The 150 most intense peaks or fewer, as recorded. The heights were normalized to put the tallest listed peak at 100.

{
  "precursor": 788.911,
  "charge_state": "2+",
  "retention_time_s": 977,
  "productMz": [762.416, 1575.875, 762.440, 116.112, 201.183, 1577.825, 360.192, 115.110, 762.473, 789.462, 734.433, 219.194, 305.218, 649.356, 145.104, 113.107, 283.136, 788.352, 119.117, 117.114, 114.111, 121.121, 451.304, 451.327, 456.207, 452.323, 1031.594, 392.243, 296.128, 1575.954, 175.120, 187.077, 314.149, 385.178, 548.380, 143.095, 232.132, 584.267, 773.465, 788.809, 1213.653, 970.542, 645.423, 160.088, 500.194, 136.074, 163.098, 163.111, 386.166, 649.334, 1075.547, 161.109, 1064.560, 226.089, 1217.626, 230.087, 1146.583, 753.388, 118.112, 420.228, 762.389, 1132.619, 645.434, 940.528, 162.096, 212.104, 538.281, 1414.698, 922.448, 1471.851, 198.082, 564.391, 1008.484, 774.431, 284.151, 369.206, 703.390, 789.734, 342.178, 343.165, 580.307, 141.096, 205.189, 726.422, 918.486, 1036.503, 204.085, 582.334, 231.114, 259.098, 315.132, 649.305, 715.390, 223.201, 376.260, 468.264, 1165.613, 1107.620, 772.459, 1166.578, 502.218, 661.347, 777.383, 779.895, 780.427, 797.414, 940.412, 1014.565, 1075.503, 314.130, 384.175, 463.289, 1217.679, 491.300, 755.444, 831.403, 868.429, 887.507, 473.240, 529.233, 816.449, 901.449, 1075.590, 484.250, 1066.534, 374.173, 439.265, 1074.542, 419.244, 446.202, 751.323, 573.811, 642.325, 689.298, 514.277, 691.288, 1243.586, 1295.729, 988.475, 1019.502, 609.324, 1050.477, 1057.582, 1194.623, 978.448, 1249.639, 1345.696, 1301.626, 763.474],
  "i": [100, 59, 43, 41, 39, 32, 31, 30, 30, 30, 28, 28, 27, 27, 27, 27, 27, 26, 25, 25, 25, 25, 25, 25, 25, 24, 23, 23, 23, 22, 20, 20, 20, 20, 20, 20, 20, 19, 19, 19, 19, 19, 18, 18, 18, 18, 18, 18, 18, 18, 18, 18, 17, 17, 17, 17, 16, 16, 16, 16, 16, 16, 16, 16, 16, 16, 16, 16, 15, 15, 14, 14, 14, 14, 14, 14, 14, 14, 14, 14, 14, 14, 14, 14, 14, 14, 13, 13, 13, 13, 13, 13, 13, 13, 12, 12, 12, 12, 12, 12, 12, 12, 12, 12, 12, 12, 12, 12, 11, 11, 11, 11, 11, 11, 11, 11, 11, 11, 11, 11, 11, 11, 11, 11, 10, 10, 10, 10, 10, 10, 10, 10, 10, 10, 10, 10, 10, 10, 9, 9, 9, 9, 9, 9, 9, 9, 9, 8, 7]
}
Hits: {"(itraq8)-SAGELPTDAAQNV": 0.90}
Monoisotopic mass: 1575.8047 Da
Share of listed intensity explained: 18%
Cleavages seen: 8 of 12
Measured neutral mass: 1575.807 Da
Peak identities: reporter ion 113.107 | reporter ion 114.111 | reporter ion 115.110 | reporter ion 116.112 | reporter ion 117.114 | reporter ion 118.112 | reporter ion 119.117 | reporter ion 121.121 | y2 232.132 | tag ion 305.218 | y3-NH3 343.165 | y3 360.192 | b1 392.243 | b2 463.289 | b4 649.356 | b5 762.440 | b8 1075.547 | b9 1146.583 | b10 1217.626 | b11 1345.696

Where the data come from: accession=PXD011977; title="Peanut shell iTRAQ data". Taxon: Arachis hypogaea. Recorded for this sample: run type: fraction series; material: shell; extract: high-pH reversed-phase peptide fraction; itraq channels: mixed treatment conditions. Digestion of the proteins employed trypsin. Spectra from TripleTOF 5600.